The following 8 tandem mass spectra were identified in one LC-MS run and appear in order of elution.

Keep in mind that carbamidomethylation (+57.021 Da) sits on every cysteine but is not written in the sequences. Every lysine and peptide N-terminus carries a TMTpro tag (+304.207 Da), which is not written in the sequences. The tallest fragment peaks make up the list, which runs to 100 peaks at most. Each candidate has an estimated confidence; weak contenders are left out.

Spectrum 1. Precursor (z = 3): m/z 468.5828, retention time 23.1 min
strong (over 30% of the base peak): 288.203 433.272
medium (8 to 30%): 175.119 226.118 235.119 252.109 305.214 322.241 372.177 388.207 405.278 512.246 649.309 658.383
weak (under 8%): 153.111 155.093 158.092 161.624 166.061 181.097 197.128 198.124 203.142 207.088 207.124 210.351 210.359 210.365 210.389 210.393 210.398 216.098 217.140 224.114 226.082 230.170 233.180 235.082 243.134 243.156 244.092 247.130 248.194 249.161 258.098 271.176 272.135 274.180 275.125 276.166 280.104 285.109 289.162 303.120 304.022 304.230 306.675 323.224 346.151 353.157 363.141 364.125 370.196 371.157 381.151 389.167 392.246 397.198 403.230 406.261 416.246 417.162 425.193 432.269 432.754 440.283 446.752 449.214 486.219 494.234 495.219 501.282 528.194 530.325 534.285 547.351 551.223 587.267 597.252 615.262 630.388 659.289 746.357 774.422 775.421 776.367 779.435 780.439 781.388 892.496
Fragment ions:
  512.246 y4
  649.309 y5 +H
  746.357 y6 +P
  433.272 b1 +Q
  530.325 b2 +P
  658.383 b3 +Q
  892.496 b5 +PH
  446.752 b5(2+)
  243.134 y2-H2O
  494.234 y4-H2O
  495.219 y4-NH3
  405.278 a1
  630.388 a3
  363.141 int HNE-H2O
  372.177 int PHH
  381.151 int HNE
  389.167 int HHN
  486.219 int PHHN
  615.262 int PHHNE
  305.214 intact tag
Leading candidate: QPQPHHNEL (0.99)
PTMs: only the fixed ones; Chemical formula: C55[13C]7H95N17[15N]2O18; Observed mass: 1402.727 Da; Order not fixed by the main ion series: H6-L9

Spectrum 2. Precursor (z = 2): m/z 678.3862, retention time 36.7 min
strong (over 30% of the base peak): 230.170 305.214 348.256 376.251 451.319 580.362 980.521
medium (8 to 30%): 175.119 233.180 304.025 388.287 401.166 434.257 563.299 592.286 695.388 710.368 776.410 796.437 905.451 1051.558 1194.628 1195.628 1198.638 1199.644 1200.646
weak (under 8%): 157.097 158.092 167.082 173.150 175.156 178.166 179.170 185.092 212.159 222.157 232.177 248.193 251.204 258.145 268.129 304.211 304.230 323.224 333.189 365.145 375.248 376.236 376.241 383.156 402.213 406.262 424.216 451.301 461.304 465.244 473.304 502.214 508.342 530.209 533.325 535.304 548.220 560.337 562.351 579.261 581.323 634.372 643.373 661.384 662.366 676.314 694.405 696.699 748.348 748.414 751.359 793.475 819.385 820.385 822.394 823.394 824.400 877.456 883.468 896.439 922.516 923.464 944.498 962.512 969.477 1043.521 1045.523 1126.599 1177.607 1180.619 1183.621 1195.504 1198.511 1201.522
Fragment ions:
  451.319 y1 +K
  580.362 y2 +E
  695.388 y3 +D
  796.437 y4 +T
  883.468 y5 +S
  980.521 y6 +P
  376.251 b1 +A
  473.304 b2 +P
  560.337 b3 +S
  661.384 b4 +T
  776.410 b5 +D
  905.451 b6 +E
  562.351 y2-H2O
  962.512 y6-H2O
  643.373 b4-H2O
  348.256 a1
  748.414 a5
  877.456 a6
  157.097 int PS-CO
  167.082 int PS-H2O
  185.092 int PS
  401.166 int PSTD
  530.209 int PSTDE
  305.214 intact tag
Leading candidate: APSTDEK (0.99)
PTMs: only the fixed ones; Chemical formula: C46[13C]14H100N10[15N]4O20; Observed mass: 1354.758 Da; Order not fixed by the main ion series: none

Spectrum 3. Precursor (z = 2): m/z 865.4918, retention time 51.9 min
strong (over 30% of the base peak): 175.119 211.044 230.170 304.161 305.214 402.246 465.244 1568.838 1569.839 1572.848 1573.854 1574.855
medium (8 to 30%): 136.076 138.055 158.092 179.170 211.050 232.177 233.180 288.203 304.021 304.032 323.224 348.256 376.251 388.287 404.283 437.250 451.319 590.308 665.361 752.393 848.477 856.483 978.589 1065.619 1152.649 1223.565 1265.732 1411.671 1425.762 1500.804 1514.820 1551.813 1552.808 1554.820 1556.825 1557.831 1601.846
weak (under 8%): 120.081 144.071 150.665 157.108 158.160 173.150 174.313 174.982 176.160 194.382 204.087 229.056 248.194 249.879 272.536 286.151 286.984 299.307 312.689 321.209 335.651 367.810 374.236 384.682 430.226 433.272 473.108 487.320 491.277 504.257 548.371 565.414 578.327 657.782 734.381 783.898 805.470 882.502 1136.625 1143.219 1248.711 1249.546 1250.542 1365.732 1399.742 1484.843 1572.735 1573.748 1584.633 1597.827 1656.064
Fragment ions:
  175.119 y1 +R
  304.161 y2 +E
  978.589 y5 +LKE
  1065.619 y6 +S
  1152.649 y7 +S
  1265.732 y8 +L
  465.244 b1 +C
  578.327 b2 +L
  665.361 b3 +S
  752.393 b4 +S
  157.108 y1-H2O
  158.092 y1-NH3
  286.151 y2-H2O
  848.477 y4-NH3
  1248.711 y8-NH3
  734.381 b4-H2O
  437.250 a1
  856.483 p-H2O(2+)
  305.214 intact tag
Leading candidate: CLSSLKEER (0.99)
PTMs: only the fixed ones; Chemical formula: C61[13C]14H130N16[15N]4O23S; Observed mass: 1728.969 Da; Order not fixed by the main ion series: L5-E7

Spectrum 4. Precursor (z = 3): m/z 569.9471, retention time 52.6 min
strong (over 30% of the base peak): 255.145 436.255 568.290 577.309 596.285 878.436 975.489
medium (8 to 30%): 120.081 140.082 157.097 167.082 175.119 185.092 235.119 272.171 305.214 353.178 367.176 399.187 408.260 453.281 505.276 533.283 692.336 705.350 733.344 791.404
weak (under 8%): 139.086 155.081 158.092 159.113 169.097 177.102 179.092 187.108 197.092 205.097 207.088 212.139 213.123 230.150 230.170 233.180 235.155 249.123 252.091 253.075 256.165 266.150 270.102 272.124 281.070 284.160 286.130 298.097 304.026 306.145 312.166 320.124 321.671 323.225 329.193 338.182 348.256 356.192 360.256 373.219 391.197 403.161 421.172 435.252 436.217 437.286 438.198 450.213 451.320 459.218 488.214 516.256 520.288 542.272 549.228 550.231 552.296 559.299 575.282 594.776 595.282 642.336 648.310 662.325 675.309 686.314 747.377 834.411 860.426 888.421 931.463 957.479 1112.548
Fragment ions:
  175.119 y1 +R
  272.171 y2 +P
  373.219 y3 +T
  520.288 y4 +F
  577.309 y5 +G
  692.336 y6 +D
  791.404 y7 +V
  878.436 y8 +S
  975.489 y9 +P
  1112.548 y10 +H
  436.255 b1 +M
  596.285 b2 +C
  733.344 b3 +H
  367.176 b3(2+)
  459.218 b5(2+) +PS
  594.776 b8(2+) +VDG
  158.092 y1-NH3
  255.145 y2-NH3
  356.192 y3-NH3
  559.299 y5-H2O
  675.309 y6-NH3
  860.426 y8-H2O
  957.479 y9-H2O
  450.213 b5-H2O(2+)
  408.260 a1
  568.290 a2
  705.350 a3
  157.097 int PS-CO
  159.113 int SV-CO
  167.082 int PS-H2O
  169.097 int SV-H2O
  177.102 int GF-CO
  185.092 int PS
  187.108 int SV
  205.097 int GF
  235.119 int HP
  249.123 int FT
  266.150 int PSV-H2O
  270.102 int CH-CO
  272.124 int VDG
  284.160 int PSV
  298.097 int CH
  306.145 int GFT
  320.124 int DGF
  399.187 int PSVD
  421.172 int DGFT
  120.081 immonium F
  305.214 intact tag
Leading candidate: MCHPSVDGFTPR (0.99)
PTMs: only the fixed ones; Chemical formula: C67[13C]7H115N19[15N]2O21S2; Observed mass: 1706.819 Da; Order not fixed by the main ion series: none

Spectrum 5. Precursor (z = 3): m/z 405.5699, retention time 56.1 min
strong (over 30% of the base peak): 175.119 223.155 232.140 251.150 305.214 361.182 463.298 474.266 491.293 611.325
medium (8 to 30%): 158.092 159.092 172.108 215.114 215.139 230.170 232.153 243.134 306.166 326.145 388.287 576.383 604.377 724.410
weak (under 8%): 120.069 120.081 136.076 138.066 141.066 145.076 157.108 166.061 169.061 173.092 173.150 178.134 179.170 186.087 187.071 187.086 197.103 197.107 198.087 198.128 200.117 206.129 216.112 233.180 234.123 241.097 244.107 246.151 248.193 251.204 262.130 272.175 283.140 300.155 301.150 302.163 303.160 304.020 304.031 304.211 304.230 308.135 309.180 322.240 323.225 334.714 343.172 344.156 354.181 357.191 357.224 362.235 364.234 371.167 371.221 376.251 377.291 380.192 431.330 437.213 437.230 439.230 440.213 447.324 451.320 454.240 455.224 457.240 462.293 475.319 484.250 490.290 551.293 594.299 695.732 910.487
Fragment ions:
  175.119 y1 +R
  232.140 y2 +G
  361.182 y3 +E
  474.266 y4 +I
  611.325 y5 +H
  306.166 y5(2+)
  724.410 y6 +I
  491.293 b1 +W
  604.377 b2 +I
  371.221 b3(2+) +H
  157.108 y1-H2O
  158.092 y1-NH3
  215.114 y2-NH3
  343.172 y3-H2O
  344.156 y3-NH3
  457.240 y4-NH3
  594.299 y5-NH3
  463.298 a1
  576.383 a2
  169.061 int EG-H2O
  187.071 int EG
  215.139 int IE-CO
  223.155 int IH-CO
  243.134 int IE
  251.150 int IH
  300.155 int IEG
  364.234 int IHI
  380.192 int HIE
  437.213 int HIEG
  159.092 immonium W
  305.214 intact tag
Leading candidate: WIHIEGR (0.99)
PTMs: only the fixed ones; Chemical formula: C50[13C]7H88N14[15N]2O13; Observed mass: 1213.688 Da; Order not fixed by the main ion series: none

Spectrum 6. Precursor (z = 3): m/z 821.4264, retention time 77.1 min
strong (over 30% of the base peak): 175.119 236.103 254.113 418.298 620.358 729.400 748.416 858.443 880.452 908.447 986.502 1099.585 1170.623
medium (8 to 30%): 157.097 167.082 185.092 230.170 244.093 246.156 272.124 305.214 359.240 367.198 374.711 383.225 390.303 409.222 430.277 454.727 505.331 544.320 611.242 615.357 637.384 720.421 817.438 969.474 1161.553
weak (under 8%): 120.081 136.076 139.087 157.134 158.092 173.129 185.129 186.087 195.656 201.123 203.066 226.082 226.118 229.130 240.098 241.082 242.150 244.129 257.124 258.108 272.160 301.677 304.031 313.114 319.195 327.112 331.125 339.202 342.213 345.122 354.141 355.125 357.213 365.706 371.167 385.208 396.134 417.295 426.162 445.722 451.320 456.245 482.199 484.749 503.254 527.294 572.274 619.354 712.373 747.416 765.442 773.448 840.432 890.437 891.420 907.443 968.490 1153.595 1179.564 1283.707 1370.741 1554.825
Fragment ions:
  175.119 y1 +R
  246.156 y2 +A
  359.240 y3 +L
  430.277 y4 +A
  544.320 y5 +N
  615.357 y6 +A
  729.400 y7 +N
  858.443 y8 +E
  986.502 y9 +Q
  1099.585 y10 +I
  1170.623 y11 +A
  1283.707 y12 +L
  1370.741 y13 +S
  1554.825 y15 +PS
  418.298 b1 +I
  505.331 b2 +S
  620.358 b3 +D
  748.416 b4 +Q
  908.447 b5 +C
  1179.564 b8 +PSS
  158.092 y1-NH3
  229.130 y2-NH3
  342.213 y3-NH3
  527.294 y5-NH3
  712.373 y7-NH3
  840.432 y8-H2O
  968.490 y9-H2O
  969.474 y9-NH3
  484.749 y9-H2O(2+)
  1153.595 y11-NH3
  890.437 b5-H2O
  891.420 b5-NH3
  1161.553 b8-H2O
  390.303 a1
  720.421 a4
  880.452 a5
  157.097 int PS-CO
  157.134 int LA-CO
  167.082 int PS-H2O
  173.129 int SL-CO
  185.092 int PS
  185.129 int LA
  186.087 int NA
  201.123 int SL
  203.066 int SD
  240.098 int QE-H2O
  242.150 int IQ
  244.093 int DQ
  254.113 int PSS-H2O
  257.124 int ANA
  258.108 int QE
  272.124 int PSS
  272.160 int SLA
  313.114 int SDQ-H2O
  327.112 int CPS-H2O
  331.125 int SDQ
  345.122 int CPS
  371.167 int NANA
  385.208 int PSSL
  456.245 int PSSLA
  305.214 intact tag
Leading candidate: ISDQCPSSLAIQENANALAR (0.99)
PTMs: only the fixed ones; Chemical formula: C96[13C]7H173N29[15N]2O36S; Observed mass: 2461.257 Da; Order not fixed by the main ion series: P6-S7

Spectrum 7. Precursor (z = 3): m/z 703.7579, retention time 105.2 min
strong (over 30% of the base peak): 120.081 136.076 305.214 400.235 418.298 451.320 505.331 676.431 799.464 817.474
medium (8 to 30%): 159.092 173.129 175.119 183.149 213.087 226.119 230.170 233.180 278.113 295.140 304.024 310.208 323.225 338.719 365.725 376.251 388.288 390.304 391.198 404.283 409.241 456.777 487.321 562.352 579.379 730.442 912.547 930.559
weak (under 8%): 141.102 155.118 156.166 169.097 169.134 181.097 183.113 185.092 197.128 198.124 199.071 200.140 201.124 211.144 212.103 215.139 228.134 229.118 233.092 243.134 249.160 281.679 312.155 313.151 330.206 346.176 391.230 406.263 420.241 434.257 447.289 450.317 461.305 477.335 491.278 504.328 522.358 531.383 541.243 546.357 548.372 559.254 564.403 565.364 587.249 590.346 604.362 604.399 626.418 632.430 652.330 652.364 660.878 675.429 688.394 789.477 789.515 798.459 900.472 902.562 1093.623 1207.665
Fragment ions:
  451.320 y1 +K
  579.379 y2 +Q
  676.431 y3 +P
  338.719 y3(2+)
  789.515 y4 +L
  418.298 b1 +L
  505.331 b2 +S
  730.442 b4 +PQ
  817.474 b5 +S
  930.559 b6 +I
  1093.623 b7 +Y
  1207.665 b8 +N
  562.352 y2-NH3
  281.679 y2-NH3(2+)
  330.206 y3-NH3(2+)
  487.321 b2-H2O
  799.464 b5-H2O
  912.547 b6-H2O
  390.304 a1
  477.335 a2
  789.477 a5
  902.562 a6
  173.129 int SI-CO
  183.113 int SI-H2O
  183.149 int LP-CO
  185.092 int SP
  198.124 int PQ-CO
  200.140 int NL-CO
  201.124 int SI
  211.144 int LP
  226.119 int PQ
  228.134 int NL
  278.113 int YN
  295.140 int SPQ-H2O
  313.151 int SPQ
  391.198 int IYN
  136.076 immonium Y
  305.214 intact tag
Leading candidate: LSPQSIYNLLPQK (0.99)
PTMs: only the fixed ones; Chemical formula: C85[13C]14H163N19[15N]4O26; Observed mass: 2108.252 Da; Order not fixed by the main ion series: P3-Q4

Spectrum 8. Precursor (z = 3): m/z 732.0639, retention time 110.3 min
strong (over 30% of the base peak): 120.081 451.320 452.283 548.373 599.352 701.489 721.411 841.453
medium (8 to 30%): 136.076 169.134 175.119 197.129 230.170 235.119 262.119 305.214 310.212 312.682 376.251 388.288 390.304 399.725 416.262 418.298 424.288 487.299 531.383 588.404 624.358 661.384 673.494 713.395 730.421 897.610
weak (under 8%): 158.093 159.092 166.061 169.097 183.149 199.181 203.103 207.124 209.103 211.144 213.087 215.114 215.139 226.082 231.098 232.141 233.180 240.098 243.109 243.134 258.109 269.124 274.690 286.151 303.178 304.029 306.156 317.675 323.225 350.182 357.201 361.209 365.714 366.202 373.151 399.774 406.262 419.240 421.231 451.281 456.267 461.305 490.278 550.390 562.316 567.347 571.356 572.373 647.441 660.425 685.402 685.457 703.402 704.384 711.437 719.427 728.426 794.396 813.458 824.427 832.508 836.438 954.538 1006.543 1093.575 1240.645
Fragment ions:
  175.119 y1 +R
  232.141 y2 +G
  303.178 y3 +A
  416.262 y4 +L
  487.299 y5 +A
  624.358 y6 +H
  312.682 y6(2+)
  721.411 y7 +P
  361.209 y7(2+)
  836.438 y8 +D
  1006.543 y10 +GL
  1093.575 y11 +S
  1240.645 y12 +F
  452.283 b1 +F
  599.352 b2 +F
  713.395 b3 +N
  841.453 b4 +Q
  954.538 b5 +L
  158.093 y1-NH3
  215.114 y2-NH3
  286.151 y3-NH3
  704.384 y7-NH3
  824.427 b4-NH3
  424.288 a1
  571.356 a2
  685.402 a3
  813.458 a4
  207.124 int PH-CO
  209.103 int HA
  213.087 int DP
  235.119 int PH
  243.109 int NQ
  262.119 int FN
  306.156 int PHA
  419.240 int PHAL
  490.278 int PHALA
  120.081 immonium F
  305.214 intact tag
Leading candidate: FFNQLFSGLDPHALAGR (0.99)
PTMs: only the fixed ones; Chemical formula: C96[13C]7H153N25[15N]2O26; Observed mass: 2193.170 Da; Order not fixed by the main ion series: G8-L9

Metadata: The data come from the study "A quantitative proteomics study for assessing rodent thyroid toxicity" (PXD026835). organism=Rattus norvegicus. Tissue lysed in RIPA buffer with inhibitors; SP3 digestion with trypsin; TMTpro 16-plex labelling; two fractions; nano-LC (UltiMate 3000, NanoMate ESI) on Q Exactive HF, top-15 data-dependent acquisition. Experimental condition: strain: Wistar (RjHan:WI), male; material: liver; fraction: 2. The protease used was trypsin. Which instrument and fragmentation? Q Exactive HF and HCD.